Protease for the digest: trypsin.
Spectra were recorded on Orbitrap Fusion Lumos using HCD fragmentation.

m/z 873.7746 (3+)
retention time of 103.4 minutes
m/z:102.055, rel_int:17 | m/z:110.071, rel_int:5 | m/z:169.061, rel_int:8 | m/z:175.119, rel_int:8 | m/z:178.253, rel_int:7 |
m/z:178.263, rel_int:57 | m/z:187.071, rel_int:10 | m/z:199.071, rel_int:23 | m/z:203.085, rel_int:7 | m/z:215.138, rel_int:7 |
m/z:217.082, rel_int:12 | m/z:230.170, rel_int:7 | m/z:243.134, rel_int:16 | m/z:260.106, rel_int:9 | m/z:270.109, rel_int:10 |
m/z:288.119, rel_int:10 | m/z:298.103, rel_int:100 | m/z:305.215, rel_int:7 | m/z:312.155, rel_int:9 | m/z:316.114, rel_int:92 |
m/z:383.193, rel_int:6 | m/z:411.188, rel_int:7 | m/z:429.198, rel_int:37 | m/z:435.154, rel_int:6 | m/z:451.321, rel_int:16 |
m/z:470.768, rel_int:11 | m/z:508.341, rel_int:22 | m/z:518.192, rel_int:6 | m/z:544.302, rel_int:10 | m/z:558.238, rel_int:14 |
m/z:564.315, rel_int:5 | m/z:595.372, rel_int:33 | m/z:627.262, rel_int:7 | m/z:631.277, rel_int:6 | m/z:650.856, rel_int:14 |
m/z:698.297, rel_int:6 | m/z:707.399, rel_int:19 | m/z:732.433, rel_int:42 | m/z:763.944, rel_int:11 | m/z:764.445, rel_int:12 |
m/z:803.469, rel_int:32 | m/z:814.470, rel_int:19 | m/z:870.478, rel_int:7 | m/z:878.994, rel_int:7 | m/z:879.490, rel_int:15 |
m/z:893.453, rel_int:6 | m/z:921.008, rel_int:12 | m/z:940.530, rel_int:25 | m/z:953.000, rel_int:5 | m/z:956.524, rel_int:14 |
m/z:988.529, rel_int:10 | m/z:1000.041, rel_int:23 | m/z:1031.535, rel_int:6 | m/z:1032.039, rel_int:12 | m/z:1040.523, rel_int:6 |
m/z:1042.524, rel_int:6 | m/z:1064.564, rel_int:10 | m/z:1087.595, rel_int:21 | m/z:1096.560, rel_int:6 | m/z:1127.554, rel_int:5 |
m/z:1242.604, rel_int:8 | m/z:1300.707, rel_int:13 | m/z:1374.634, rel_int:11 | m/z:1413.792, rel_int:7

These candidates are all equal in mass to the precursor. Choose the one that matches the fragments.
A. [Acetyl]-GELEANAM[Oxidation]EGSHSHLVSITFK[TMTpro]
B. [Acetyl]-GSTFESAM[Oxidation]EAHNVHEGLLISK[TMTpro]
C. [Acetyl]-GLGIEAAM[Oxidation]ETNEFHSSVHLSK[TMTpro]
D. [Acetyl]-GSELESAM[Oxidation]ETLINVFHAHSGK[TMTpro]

Option D. Number of matched b and y ions: 1 for A, 3 for B, 1 for C and 21 for D.

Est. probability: 99%
Ions assigned: immonium E = 102.055, immonium H = 110.071, b2-18 = 169.061, b2 = 187.071, internal SE-18 = 199.071, internal TL = 215.138, internal SE = 217.082, internal EL = 243.134, a3 = 288.119, b3-18 = 298.103, intact tag = 305.215, b3 = 316.114, b4-18 = 411.188, b4 = 429.198, internal ESAM[Oxidation] = 435.154, y1 = 451.321, y6^2 = 470.768, y2 = 508.341, y7^2 = 544.302, b5 = 558.238, y3 = 595.372, b6-18 = 627.262, y9^2 = 650.856, b7-18 = 698.297, y10^2 = 707.399, y4 = 732.433, y11^2 = 763.944, y11^2 isotope = 764.445, y5 = 803.469, y12^2 = 814.470, y13-17^2 = 870.478, y13^2 = 878.994, y6 = 940.530, y16^2 = 1031.535, y16^2 isotope = 1032.039, y7 = 1087.595, y9 = 1300.707, y10 = 1413.792